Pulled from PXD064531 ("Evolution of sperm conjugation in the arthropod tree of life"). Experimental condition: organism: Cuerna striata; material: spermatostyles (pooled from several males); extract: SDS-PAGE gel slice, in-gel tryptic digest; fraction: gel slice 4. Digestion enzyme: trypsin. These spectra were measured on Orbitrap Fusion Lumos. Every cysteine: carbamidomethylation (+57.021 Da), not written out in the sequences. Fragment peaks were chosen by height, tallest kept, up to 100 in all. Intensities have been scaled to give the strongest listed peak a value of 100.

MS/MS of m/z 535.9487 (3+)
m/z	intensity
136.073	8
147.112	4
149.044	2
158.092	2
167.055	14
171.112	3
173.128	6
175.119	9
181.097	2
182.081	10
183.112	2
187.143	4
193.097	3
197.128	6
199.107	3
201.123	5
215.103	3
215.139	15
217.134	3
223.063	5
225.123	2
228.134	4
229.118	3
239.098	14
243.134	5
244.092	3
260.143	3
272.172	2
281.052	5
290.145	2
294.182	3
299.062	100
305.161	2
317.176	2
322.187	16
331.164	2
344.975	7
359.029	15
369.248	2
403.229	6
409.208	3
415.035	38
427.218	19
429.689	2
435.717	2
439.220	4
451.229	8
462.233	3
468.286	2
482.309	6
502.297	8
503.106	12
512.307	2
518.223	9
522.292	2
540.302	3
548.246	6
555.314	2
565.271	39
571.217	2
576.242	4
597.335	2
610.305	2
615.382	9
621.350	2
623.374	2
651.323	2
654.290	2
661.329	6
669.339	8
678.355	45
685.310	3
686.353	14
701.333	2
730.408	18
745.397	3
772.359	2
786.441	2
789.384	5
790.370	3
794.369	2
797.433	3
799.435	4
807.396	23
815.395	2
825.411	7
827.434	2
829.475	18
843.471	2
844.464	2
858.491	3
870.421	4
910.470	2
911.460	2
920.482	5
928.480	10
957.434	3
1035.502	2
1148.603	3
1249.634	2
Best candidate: MKPTLDLELNEFR [0.99]
Mods: none; Precursor mass error: +0.6 ppm; Share of listed intensity explained: 33%; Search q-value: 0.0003; Order not fixed by the main ion series: M1-K2, T4-L5
Fragment annotation: 158.092 y1-NH3 | 175.119 y1 | 260.143 b2 | 305.161 y2-NH3 | 322.187 y2 | 427.218 internal PTLD | 451.229 y3 | 540.302 internal PTLDL | 548.246 y4-NH3 | 565.271 y4 | 661.329 y5-NH3 | 669.339 internal PTLDLE | 678.355 y5 | 686.353 b6 | 789.384 y6-H2O | 790.370 y6-NH3 | 799.435 b7 | 807.396 y6 | 910.470 b8-H2O | 911.460 b8-NH3 | 920.482 y7 | 928.480 b8 | 1035.502 y8 | 1249.634 y10